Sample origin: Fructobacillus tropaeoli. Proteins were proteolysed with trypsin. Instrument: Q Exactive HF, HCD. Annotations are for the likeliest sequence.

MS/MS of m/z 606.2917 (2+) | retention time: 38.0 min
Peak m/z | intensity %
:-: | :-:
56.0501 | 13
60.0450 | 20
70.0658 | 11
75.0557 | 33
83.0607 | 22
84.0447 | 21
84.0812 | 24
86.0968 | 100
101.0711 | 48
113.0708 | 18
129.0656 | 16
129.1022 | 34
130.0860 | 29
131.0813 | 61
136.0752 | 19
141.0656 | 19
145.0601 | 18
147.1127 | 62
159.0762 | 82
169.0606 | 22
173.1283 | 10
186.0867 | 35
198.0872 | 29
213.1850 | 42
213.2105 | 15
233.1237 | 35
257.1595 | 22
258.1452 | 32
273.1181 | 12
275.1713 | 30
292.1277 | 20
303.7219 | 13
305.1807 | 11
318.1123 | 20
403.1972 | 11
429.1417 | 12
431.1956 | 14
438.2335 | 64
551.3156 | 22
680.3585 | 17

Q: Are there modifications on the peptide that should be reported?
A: Modifications to report: none.

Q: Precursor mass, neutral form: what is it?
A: That works out to 1210.569 Da: (m/z − 1.00728) × 2.

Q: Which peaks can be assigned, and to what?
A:
y1	147.1127
y2	275.1713
y3	438.2335
y4	551.3156
y5	680.3585
b2	159.0762
y1-H2O	129.1022
y1-NH3	130.0860
y2-H2O	257.1595
y2-NH3	258.1452
b2-H2O	141.0656
b3-H2O	198.0872
a2	131.0813
SG internal	145.0601
GQ internal	186.0867
SGQ internal	273.1181
YQ internal	292.1277
GME internal	318.1123
GMEI internal	431.1956
imm(S)	60.0450
imm(E-H2O)	84.0447
imm(K-NH3)	84.0812
imm(L/I)	86.0968
imm(Q)	101.0711
imm(Y)	136.0752

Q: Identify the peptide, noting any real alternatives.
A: ASGQGMEIYQK
Confidence: 99%